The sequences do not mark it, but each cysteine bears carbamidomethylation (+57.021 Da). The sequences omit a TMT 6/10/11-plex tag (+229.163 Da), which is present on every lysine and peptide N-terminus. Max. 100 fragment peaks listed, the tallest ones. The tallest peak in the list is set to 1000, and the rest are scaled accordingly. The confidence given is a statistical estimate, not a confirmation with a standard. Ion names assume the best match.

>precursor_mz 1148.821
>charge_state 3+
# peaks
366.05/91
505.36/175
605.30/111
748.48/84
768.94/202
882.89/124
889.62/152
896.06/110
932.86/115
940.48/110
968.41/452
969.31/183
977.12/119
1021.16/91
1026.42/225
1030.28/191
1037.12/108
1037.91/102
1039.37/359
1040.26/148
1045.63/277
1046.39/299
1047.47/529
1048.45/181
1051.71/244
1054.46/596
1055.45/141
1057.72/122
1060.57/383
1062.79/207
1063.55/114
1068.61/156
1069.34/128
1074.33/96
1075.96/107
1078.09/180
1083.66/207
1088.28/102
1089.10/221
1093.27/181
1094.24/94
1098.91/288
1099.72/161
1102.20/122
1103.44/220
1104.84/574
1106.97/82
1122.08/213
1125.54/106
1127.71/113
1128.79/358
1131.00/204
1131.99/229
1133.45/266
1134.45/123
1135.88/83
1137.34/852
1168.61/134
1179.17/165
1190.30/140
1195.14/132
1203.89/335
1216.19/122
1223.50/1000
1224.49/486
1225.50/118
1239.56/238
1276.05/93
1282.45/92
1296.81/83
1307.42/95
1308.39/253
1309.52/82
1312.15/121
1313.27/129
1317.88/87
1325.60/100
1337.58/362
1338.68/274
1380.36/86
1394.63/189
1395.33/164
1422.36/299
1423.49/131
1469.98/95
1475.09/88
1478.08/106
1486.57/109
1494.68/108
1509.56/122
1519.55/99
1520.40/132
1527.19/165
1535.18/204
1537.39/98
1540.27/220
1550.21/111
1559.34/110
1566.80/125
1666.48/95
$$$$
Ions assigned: 505.36 [y2], 1030.28 [y6], 1308.39 [y8], 1422.36 [y9], 882.89 [y12^2], 940.48 [y13^2], 1054.46 [y16^2], 1203.89 [y19^2], 605.30 [b3], 968.41 [b6], 1039.37 [b7], 1223.50 [b9], 1337.58 [b10], 1394.63 [b11], 1069.34 [b18^2], 1535.18 [b25^2], 1047.47 [y7-H3PO4], 1519.55 [y10-NH3], 1509.56 [y25-H3PO4^2], 1282.45 [b21-H2O^2], 969.31 [b6+i], 1040.26 [b7+i], 1048.45 [y7-H3PO4+i], 1224.49 [b9+i], 1309.52 [y8+i], 1338.68 [b10+i], 1423.49 [y9+i]
Proposed peptide: VEM(+15.99)M(+15.99)SEAALNGNGDDLNNYDS(+79.97)DDQEK
Chance of being right: 0.98
Competing matches: none
Chemical formula: C130[13C]8H217N34[15N]2O60PS2
Theoretical neutral mass: 3443.4424 Da
Backbone bonds with an ion: 13 of 25
Observed mass: 3443.441 Da
Stretches of unproven order: V1-M3, M4-E6, A8-L9, N12-G13, D15-N17, Y19-D20, S21-Q24

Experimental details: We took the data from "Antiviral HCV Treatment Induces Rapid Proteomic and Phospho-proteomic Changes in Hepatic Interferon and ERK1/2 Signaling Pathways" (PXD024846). Sample from Homo sapiens. Experimental condition: material: liver biopsy; clinical group: chronic hepatitis C virus infection; treatment: before and after direct-acting antiviral therapy mixed in TMT plex. Instrument: Orbitrap Fusion. Expect fragment mass errors of up to 0.5 m/z.